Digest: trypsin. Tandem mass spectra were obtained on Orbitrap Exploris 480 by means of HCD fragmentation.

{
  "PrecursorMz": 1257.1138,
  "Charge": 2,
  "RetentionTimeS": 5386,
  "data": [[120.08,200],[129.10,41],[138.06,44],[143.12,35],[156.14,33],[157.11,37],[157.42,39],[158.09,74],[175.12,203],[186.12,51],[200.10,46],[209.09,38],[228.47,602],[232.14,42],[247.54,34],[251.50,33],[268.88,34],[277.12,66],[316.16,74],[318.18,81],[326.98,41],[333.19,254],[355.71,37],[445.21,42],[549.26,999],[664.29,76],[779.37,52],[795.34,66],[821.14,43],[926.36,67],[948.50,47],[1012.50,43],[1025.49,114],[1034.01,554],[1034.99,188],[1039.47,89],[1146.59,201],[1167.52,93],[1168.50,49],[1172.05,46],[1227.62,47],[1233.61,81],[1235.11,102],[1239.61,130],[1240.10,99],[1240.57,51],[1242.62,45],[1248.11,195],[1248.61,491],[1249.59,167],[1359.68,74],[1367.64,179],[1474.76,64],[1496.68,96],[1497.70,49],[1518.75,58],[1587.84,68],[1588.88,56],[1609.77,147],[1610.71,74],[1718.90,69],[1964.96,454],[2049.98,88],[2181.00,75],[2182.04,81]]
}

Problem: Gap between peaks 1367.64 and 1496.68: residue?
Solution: For a gap of 129.04, the match is glutamate (E), with residue mass 129.04.

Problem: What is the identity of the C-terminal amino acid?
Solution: The residue is arginine (R).

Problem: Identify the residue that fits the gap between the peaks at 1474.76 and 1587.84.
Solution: Gap of 113.08 observed, consistent with residue mass 113.08 for leucine or isoleucine (L/I).

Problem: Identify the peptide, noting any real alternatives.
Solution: GIFEPFGRIESIQLMMDSETGR [near certain, 99%]

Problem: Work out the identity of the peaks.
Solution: 175.12 is y1 | 232.14 is y2 | 333.19 is y3 | 549.26 is y5 | 664.29 is y6 | 795.34 is y7 | 926.36 is y8 | 1039.47 is y9 | 1167.52 is y10 | 1367.64 is y12 | 1496.68 is y13 | 1609.77 is y14 | 1034.01 is y18++ | 1172.05 is y20++ | 318.18 is b3 | 1146.59 is b10 | 1233.61 is b11 | 1474.76 is b13 | 1587.84 is b14 | 1718.90 is b15 | 1964.96 is b17 | 2181.00 is b19 | 157.11 is y1-H2O | 158.09 is y1-NH3 | 316.16 is y3-NH3 | 445.21 is y4-NH3 | 2049.98 is y18-NH3 | 1025.49 is y18-NH3++ | 143.12 is a2 | 1248.11 is precursor-H2O++ | 1248.61 is precursor-NH3++ | 277.12 is FE internal | 120.08 is F immonium

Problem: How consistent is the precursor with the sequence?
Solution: The error is +1.6 ppm, given a calculated m/z of 1257.1118.

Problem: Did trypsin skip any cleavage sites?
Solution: Count: 1. Location: after R8.